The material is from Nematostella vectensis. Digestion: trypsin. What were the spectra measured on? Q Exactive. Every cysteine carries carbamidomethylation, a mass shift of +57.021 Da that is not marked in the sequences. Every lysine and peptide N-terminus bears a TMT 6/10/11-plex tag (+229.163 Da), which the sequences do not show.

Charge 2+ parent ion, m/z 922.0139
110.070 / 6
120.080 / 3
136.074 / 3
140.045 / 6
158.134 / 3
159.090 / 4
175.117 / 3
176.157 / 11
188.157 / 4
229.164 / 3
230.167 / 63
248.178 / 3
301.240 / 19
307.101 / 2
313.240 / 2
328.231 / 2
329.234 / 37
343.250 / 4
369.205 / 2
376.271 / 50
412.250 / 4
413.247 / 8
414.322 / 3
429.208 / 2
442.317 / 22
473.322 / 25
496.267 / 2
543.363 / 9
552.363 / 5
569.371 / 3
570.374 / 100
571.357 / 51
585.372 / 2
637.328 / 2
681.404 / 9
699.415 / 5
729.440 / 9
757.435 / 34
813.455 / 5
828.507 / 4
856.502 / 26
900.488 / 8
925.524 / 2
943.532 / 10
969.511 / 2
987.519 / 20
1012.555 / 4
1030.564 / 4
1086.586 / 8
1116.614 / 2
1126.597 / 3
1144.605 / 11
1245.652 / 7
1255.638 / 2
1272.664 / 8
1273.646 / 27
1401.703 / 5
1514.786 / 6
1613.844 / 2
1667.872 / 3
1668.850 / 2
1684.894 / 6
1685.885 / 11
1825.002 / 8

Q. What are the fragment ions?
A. {"159.090": "immonium W", "230.167": "tag ion", "301.240": "a1", "329.234": "b1", "376.271": "y1", "414.322": "a2", "429.208": "LEW internal", "442.317": "b2", "473.322": "y2", "543.363": "a3", "552.363": "y3-18", "570.374": "y3", "571.357": "b3", "681.404": "y4-18", "699.415": "y4", "729.440": "a4", "757.435": "b4", "813.455": "y5", "828.507": "a5", "856.502": "b5", "900.488": "y6", "925.524": "b6-18", "943.532": "b6", "969.511": "y7-18", "987.519": "y7", "1012.555": "b7-18", "1030.564": "b7", "1086.586": "y8", "1116.614": "a8", "1126.597": "b8-18", "1144.605": "b8", "1245.652": "a9", "1255.638": "b9-18", "1272.664": "y9", "1273.646": "b9", "1401.703": "y10", "1514.786": "y11"}

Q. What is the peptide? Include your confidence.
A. VLEWVSSNEPPK
Probability: 0.99

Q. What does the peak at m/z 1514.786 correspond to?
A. The peak at m/z 1514.786 comes from y11, that is, the last 11 residues (LEWVSSNEPPK), charge 1+.

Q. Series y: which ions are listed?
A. y1, y2, y3, y4, y5, y6, y7, y8, y9, y10 and y11.